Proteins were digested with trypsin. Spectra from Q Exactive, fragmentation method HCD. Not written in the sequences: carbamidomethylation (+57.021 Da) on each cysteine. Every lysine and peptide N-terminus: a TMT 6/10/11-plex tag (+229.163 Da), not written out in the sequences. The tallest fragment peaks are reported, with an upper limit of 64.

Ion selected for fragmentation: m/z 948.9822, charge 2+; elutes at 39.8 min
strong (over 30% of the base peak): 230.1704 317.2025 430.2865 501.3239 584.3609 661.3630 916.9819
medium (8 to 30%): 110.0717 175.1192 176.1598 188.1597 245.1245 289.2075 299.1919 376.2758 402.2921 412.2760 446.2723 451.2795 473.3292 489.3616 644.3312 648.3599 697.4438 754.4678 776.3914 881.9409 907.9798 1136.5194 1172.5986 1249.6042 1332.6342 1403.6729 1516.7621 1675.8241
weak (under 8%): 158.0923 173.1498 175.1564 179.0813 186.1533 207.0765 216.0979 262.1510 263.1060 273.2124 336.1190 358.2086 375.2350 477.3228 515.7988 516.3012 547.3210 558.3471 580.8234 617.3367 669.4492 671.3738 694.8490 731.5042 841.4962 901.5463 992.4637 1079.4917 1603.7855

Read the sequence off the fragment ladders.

From precursor m/z 948.9822 and charge 2+, the neutral mass comes to 1895.950 Da.

Start at 19.018 (water plus a proton) and follow the y series from the C-terminus:
y1 175.1192: +156.1014 = R
y2 262.1510: +87.0318 = S
y3 375.2350: +113.0840 = L/I
y4 446.2723: +71.0373 = A
y5 547.3210: +101.0487 = T
y6 661.3630: +114.0420 = N
y7 776.3914: +115.0284 = D
y9 992.4637: +216.0723 = a gap (could be D + T, or E + S, in either order)
y10 1079.4917: +87.0280 = S
y11 1136.5194: +57.0277 = G
y12 1249.6042: +113.0848 = L/I
The whole peptide (MH+) lies 647.35 above the last y ion, matching an open gap

b series, N-terminal residue first, counted from a proton (1.007):
b1 317.2025: +316.1952 = S with the terminal +229.16
b2 430.2865: +113.0840 = L/I
b3 501.3239: +71.0374 = A
b4 648.3599: +147.0360 = M(+15.99)

These singly charged ions give only part of the sequence: SLAM[+15.9949]LGS[216.0723 Da]DNTALSR. I and L are not distinguished.

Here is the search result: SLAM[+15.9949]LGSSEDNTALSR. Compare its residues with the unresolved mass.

216.0723 Da is SE, whose residues add up to 216.075.
Total: 1895.946 Da calculated, 1895.950 Da from the precursor.

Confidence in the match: confident, 99%
Peak annotations: 175.12: y1, 262.15: y2, 375.24: y3, 446.27: y4, 547.32: y5, 661.36: y6, 776.39: y7, 992.46: y9, 1079.49: y10, 1136.52: y11, 1249.60: y12, 317.20: b1, 430.29: b2, 501.32: b3, 648.36: b4, 158.09: y1-NH3, 245.12: y2-NH3, 358.21: y3-NH3, 644.33: y6-NH3, 1403.67: y14-CH4SO, 1516.76: y15-CH4SO, 412.28: b2-H2O, 584.36: b4-CH4SO, 697.44: b5-CH4SO, 754.47: b6-CH4SO, 841.50: b7-CH4SO, 1172.60: b10-CH4SO, 1332.63: b11-H2O, 289.21: a1, 402.29: a2, 473.33: a3, 916.98: precursor-CH4SO++, 216.10: int. NT, 230.17: intact tag